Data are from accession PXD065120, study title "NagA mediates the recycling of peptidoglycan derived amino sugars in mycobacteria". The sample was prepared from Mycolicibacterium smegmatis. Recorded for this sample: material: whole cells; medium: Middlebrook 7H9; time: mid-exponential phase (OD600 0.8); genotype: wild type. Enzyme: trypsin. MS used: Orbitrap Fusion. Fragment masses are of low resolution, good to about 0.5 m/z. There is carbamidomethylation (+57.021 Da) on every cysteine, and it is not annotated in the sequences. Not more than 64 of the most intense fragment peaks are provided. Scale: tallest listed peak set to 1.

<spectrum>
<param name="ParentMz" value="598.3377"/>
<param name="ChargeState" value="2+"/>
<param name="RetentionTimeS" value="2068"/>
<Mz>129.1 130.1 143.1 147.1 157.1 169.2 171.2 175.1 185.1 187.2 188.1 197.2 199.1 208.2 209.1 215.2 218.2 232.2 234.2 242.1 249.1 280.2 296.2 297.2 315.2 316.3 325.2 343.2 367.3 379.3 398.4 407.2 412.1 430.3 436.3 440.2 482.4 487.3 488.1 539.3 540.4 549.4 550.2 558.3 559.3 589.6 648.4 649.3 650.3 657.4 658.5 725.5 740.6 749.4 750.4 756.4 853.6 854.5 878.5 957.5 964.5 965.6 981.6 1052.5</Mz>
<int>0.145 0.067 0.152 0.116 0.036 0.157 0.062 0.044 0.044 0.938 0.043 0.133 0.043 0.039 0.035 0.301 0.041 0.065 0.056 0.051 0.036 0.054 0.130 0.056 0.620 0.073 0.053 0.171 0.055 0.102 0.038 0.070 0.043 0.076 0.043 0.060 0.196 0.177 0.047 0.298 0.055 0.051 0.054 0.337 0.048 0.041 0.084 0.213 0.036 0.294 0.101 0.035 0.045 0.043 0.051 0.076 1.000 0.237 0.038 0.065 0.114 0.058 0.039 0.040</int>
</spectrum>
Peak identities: 147.1: y1+, 218.2: y2+, 430.3: y4+, 487.3: y5+, 558.3: y6+, 657.4: y7+, 756.4: y8+, 853.6: y9+, 981.6: y10+, 215.2: b2+, 343.2: b3+, 440.2: b4+, 539.3: b5+, 129.1: y1-H2O+, 964.5: y10-NH3+, 482.4: y10-H2O++, 197.2: b2-H2O+, 325.2: b3-H2O+, 749.4: b8-NH3+, 187.2: a2+, 315.2: y3+ or a3+, 488.1: y5+ isotope, 559.3: y6+ isotope, 658.5: y7+ isotope, 854.5: y9+ isotope, 965.6: y10-NH3+ isotope
Putative peptide: TLQPVVAGDPAK
ID confidence: firm
Calculated monoisotopic mass: 1194.6608 Da | Precursor error: +0.0 ppm | Intensity explained: 70% | Bond coverage: 9 of 11 | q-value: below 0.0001 | Taxon: Mycolicibacterium smegmatis | Observed mass: 1194.661 Da